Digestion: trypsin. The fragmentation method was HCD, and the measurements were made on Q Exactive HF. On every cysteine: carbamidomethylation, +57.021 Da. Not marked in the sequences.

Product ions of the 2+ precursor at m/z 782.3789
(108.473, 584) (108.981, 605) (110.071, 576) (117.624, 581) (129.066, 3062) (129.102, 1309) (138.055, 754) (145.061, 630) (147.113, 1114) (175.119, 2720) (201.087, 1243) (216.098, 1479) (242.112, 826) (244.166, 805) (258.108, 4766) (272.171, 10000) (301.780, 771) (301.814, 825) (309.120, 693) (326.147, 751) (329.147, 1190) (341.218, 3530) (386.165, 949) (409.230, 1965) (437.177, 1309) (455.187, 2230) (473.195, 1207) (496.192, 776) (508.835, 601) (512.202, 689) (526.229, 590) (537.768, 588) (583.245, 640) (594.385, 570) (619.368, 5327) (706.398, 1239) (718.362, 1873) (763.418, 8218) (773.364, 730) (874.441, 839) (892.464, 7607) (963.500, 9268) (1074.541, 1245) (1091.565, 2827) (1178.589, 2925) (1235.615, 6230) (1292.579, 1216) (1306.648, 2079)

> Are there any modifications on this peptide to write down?
No, nothing to report.

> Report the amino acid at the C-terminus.
Arginine, R.

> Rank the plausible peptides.
GAEAGSQAEGSPLHPR
Match probability: 0.99

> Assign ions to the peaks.
y_1 = 175.119; y_2 = 272.171; y_3 = 409.230; y_5 = 619.368; y_6 = 706.398; y_7 = 763.418; y_8 = 892.464; y_9 = 963.500; y_10 = 1091.565; y_11 = 1178.589; y_12 = 1235.615; y_13 = 1306.648; b_2 = 129.066; b_3 = 258.108; b_4 = 329.147; b_5 = 386.165; b_6 = 473.195; b_14 = 1292.579; y_10-NH3 = 1074.541; y_10-NH3 2+ = 537.768; b_6-H2O = 455.187; b_7-H2O = 583.245; internal GS = 145.061; internal AE = 201.087; internal SQ = 216.098; internal GSP = 242.112; imm H = 110.071

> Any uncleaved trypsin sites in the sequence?
It has none.

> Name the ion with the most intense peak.
That's y_2 at m/z 272.171, in other words the last 2 residues (PR), charge 1+.